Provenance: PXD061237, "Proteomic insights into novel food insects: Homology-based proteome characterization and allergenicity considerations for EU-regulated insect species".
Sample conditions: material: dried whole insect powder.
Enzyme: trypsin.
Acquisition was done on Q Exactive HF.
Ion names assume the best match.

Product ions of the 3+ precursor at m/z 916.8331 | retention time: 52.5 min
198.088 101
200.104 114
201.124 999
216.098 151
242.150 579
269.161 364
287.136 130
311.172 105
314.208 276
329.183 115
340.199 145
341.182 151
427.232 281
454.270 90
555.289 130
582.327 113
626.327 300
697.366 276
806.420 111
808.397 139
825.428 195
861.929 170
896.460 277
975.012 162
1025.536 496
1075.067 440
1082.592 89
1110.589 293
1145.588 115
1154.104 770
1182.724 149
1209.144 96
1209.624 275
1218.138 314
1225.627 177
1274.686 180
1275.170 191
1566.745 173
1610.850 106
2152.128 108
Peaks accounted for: y2 +IH at 269.161; y3 +A at 340.199; y4 +S at 427.232; y5 +Q at 555.289; y6 +A at 626.327; y7 +A at 697.366; y8 +Q at 825.428; y9 +A at 896.460; y12 +SEL at 1225.627; y15 +PED at 1566.745; y16²⁺ +R at 861.929; y18²⁺ +LL at 975.012; y19²⁺ +T at 1025.536; y20²⁺ +V at 1075.067; y21²⁺ +A at 1110.589; y22²⁺ +S at 1154.104; y23²⁺ +Q at 1218.138; y24²⁺ +I at 1274.686; b2 +SI at 201.124; b3 +I at 314.208; b11 at 1182.724; y8-NH3 at 808.397; y22-NH3²⁺ at 1145.588; y23-NH3²⁺ at 1209.624; b6-H2O at 582.327; internal QS-H2O at 198.088; internal AQ at 200.104; internal QS at 216.098; internal IQ at 242.150; internal QSA at 287.136; internal IQS-H2O at 311.172; internal IQS at 329.183
Possible sequences:
- SIIQSAVTLLRPEDSELAQAAQSAIH - 99%
PTMs: none
Formula: C118H198N34O41
Precursor mass error: +11.7 ppm
Share of listed intensity explained: 90%
Backbone bonds with an ion: 18 of 25
Source protein: Vitellogenin A (VgA, A0A1L5LBJ0)
Location: 234-259
Measured neutral mass: 2747.477 Da
Peptide ends: one end was not made by the enzyme